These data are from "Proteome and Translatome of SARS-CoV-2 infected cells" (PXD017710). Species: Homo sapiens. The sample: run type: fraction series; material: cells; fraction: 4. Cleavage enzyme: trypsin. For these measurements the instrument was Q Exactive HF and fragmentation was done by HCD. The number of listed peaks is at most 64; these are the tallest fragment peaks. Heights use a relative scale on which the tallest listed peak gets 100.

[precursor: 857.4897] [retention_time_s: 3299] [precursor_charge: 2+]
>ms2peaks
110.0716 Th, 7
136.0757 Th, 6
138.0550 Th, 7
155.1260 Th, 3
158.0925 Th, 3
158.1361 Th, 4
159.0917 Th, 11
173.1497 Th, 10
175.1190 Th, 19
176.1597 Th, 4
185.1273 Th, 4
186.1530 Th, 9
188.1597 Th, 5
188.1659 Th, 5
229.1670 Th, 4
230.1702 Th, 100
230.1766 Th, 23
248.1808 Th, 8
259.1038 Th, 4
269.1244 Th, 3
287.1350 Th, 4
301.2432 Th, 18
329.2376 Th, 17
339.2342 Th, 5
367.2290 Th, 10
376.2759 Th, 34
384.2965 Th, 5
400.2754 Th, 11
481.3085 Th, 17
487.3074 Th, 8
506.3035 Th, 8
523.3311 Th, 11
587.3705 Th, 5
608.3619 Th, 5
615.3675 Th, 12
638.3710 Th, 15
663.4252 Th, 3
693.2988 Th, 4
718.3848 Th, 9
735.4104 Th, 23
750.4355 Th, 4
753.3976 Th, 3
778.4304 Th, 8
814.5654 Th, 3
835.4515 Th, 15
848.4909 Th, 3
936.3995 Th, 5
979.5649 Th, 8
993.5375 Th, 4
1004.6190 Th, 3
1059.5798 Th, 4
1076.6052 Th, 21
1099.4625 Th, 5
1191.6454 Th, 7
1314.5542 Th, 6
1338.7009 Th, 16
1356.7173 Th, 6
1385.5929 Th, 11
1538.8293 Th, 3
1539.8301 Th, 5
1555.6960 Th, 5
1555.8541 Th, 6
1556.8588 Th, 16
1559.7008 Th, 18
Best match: [+229.1629]-HRPDLIDFDK[+229.1629] 0.99
Mods: a TMT 6/10/11-plex tag on the N-terminus and a TMT 6/10/11-plex tag on K10 | Molecular formula: C72[13C]8H126N18[15N]2O21 | Intensity explained: 44% | Cleavages seen: 7 of 9 | Measured neutral mass: 1712.965 Da
Marked peaks:
376.2759: y(1)+
638.3710: y(3)+
753.3976: y(4)+
979.5649: y(6)+
1191.6454: y(8)+
367.2290: b(1)+
523.3311: b(2)+
735.4104: b(4)+
848.4909: b(5)+
1076.6052: b(7)+
1338.7009: b(9)+
506.3035: b(2)-NH3+
718.3848: b(4)-NH3+
1059.5798: b(7)-NH3+
339.2342: a(1)+
110.0716: immonium H
230.1702: cleaved tag